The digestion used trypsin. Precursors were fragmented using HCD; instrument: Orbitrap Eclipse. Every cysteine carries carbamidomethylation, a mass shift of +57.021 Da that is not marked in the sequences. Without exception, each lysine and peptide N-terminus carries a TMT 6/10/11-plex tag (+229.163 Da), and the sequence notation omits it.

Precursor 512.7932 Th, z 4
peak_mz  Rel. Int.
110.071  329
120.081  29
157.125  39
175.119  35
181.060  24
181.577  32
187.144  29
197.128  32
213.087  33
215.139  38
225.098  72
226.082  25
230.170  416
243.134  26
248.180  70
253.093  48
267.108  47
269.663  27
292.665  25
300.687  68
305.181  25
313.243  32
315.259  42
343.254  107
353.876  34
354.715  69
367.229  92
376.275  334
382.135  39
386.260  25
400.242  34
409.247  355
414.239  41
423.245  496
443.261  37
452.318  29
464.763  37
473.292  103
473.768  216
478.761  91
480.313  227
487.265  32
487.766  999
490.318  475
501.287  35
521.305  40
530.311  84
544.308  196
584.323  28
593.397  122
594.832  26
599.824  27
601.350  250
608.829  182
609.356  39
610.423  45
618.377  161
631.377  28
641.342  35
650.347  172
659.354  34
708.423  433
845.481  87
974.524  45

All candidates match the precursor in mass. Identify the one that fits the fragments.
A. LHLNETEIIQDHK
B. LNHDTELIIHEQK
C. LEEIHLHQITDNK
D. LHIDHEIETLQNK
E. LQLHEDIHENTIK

D.

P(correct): 0.99
Peaks accounted for: 110.071 [imm H], 187.144 [internal-TL-CO], 197.128 [internal-TL-H2O], 215.139 [internal-TL], 225.098 [internal-DH-CO], 230.170 [cleaved tag], 243.134 [internal-EI], 253.093 [internal-DH], 267.108 [internal-HE], 315.259 [a1], 343.254 [b1], 354.715 [b4++], 376.275 [y1], 382.135 [internal-DHE], 414.239 [b5-H2O++], 423.245 [b5++], 452.318 [a2], 473.292 [y2-NH3], 478.761 [b6-H2O++], 480.313 [b2], 487.766 [b6++], 490.318 [y2], 544.308 [b7++], 593.397 [b3], 599.824 [b8-H2O++], 601.350 [y3-NH3], 608.829 [b8++], 618.377 [y3], 650.347 [b9-H2O++], 659.354 [b9++], 708.423 [b4], 845.481 [b5], 974.524 [b6]